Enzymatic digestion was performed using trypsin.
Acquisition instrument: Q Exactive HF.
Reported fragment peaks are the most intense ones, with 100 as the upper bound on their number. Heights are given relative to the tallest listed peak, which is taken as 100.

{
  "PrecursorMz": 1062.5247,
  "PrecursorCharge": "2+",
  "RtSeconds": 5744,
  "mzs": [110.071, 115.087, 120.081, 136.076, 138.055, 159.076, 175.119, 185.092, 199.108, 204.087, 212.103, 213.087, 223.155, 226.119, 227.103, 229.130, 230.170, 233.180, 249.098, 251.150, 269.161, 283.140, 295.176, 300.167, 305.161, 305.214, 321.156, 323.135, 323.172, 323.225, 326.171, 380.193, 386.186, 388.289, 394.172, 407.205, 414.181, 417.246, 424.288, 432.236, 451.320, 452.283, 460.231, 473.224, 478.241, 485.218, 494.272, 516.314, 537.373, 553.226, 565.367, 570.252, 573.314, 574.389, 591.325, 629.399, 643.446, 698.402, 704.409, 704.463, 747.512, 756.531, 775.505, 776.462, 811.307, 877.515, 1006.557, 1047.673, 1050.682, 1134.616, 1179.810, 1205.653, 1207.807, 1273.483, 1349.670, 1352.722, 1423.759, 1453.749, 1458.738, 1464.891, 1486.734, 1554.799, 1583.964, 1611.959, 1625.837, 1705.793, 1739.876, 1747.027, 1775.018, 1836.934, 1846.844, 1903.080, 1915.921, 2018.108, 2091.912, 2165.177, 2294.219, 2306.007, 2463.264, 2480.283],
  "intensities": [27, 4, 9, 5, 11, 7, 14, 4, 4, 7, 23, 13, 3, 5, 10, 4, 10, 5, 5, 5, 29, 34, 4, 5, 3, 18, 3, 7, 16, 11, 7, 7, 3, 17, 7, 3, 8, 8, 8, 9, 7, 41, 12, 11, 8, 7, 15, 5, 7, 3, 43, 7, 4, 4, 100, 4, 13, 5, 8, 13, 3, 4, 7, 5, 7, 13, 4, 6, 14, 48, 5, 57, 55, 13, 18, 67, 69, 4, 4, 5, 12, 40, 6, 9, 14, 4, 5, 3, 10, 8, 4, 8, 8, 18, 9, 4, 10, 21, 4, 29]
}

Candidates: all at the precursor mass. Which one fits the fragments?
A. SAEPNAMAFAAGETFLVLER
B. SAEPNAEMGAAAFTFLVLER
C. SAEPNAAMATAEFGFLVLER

Which one? A, SAEPNAMAFAAGETFLVLER. Matching b and y ions: 17 for A, 12 for B and 12 for C.

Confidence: 0.99
Fragment assignments: 1423.759 = y13+; 1352.722 = y12+; 1205.653 = y11+; 1134.616 = y10+; 1554.799 = y14+; 283.140 = int(PNA); 1625.837 = y15+; 175.119 = y1+; 877.515 = y7+; 120.081 = immonium F; 414.181 = int(PNAM); 417.246 = y3+; 1836.934 = y17+; 570.252 = b6+; 485.218 = int(PNAMA); 159.076 = b2+; 516.314 = y4+; 1739.876 = y16+; 776.462 = y6+; 1006.557 = y8+; 629.399 = y5+; 553.226 = b6-NH3+